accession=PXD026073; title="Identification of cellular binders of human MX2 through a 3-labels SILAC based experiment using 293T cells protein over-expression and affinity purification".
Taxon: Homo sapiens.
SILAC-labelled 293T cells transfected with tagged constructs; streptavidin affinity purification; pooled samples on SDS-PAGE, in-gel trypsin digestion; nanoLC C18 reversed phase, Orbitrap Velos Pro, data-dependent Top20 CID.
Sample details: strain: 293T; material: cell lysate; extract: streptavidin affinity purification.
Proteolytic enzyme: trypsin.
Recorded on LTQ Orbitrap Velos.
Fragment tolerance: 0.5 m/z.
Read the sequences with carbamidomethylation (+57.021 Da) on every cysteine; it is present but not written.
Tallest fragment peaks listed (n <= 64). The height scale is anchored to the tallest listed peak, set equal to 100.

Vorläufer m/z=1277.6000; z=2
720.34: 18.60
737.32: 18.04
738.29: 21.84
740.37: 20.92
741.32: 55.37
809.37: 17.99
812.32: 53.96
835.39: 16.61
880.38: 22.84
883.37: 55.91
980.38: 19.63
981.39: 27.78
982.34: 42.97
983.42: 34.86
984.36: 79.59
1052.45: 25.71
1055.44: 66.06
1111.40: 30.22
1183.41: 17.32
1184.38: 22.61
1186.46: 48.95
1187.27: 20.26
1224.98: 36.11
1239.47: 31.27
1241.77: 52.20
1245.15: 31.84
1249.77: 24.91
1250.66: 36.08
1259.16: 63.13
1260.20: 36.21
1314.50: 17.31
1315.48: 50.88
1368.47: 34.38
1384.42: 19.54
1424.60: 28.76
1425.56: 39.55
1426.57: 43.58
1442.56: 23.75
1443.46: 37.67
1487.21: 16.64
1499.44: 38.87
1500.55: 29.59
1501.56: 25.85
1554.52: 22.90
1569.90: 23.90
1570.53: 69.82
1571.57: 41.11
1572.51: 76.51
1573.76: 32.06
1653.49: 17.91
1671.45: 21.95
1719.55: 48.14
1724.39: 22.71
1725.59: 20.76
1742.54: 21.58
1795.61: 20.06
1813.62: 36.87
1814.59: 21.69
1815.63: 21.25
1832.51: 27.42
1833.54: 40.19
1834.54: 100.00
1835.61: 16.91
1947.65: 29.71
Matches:
#1 LCYVALDFEQEMATAASSSSLEK[Label:2H(4)] [99%]
Chemical formula: C109H168[2H]4N26O40S2
Calculated mass: 2553.1917 Da
Error: -2.4 ppm
Matched intensity: 57%
Cleavages seen: 12 of 22
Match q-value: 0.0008
Order not shown by the fragments: L1-A5, S17-K23
Fragment assignments:
  741.32 y(7)
  812.32 y(8)
  883.37 y(9)
  984.36 y(10)
  1055.44 y(11)
  1186.46 y(12)
  1315.48 y(13)
  1443.46 y(14)
  1572.51 y(15)
  1719.55 y(16)
  1834.54 y(17)
  1947.65 y(18)
  720.34 b(6)
  835.39 b(7)
  982.34 b(8)
  1111.40 b(9)
  1239.47 b(10)
  1368.47 b(11)
  1499.44 b(12)
  1570.53 b(13)
  1671.45 b(14)
  1742.54 b(15)
  1813.62 b(16)
  1554.52 y(15)-H2O
  1653.49 b(14)-H2O
  1795.61 b(16)-H2O
  1187.27 y(12)+i
  1500.55 b(12)+i
  1571.57 b(13)+i
  1814.59 b(16)+i
  1835.61 y(17)+i